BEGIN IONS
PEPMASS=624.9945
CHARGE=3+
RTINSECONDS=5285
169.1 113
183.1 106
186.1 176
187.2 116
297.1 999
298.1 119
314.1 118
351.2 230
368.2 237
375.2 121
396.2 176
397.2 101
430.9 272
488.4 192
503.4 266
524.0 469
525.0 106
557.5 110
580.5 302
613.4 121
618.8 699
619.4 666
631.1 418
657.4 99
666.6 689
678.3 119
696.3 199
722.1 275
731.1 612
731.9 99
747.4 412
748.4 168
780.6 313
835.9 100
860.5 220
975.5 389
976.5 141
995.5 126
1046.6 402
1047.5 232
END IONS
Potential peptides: {"QGQVEATIADIEDKLSR": 0.99}
Modifications: none
Chemical formula: C78H133N23O30
Calculated monoisotopic mass: 1871.9589 Da
Mass error: +1.5 ppm
Intensity explained: 65%
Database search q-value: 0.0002
Protein match: Transcription elongation factor GreA (greA, A0ABU5LNF1)
Location: 57-73
Neutral mass: 1871.962 Da
Labelled peaks: 169.1 b2-NH3, 186.1 b2, 314.1 b3, 375.2 y3, 396.2 b4-NH3, 430.9 y7++, 488.4 y8++, 503.4 y4, 524.0 y9++, 580.5 y10++, 613.4 b6, 631.1 y11++, 657.4 y12-H2O++, 666.6 y12++, 696.3 b7-H2O, 722.1 y13-H2O++, 731.1 y13++, 747.4 y6, 748.4 y6 M+1, 780.6 y14++, 860.5 y7, 975.5 y8, 976.5 y8 M+1, 995.5 b10-H2O, 1046.6 y9, 1047.5 y9 M+1

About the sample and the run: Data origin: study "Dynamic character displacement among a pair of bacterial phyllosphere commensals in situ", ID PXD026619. Organisms in this study: Rhizobium sp. Leaf68 and Sphingomonas sp. Leaf257. Proteolysis: trypsin. The spectra come from Orbitrap Fusion, and fragmentation was by HCD. Low-resolution MS/MS; allow 0.5 m/z on fragment masses.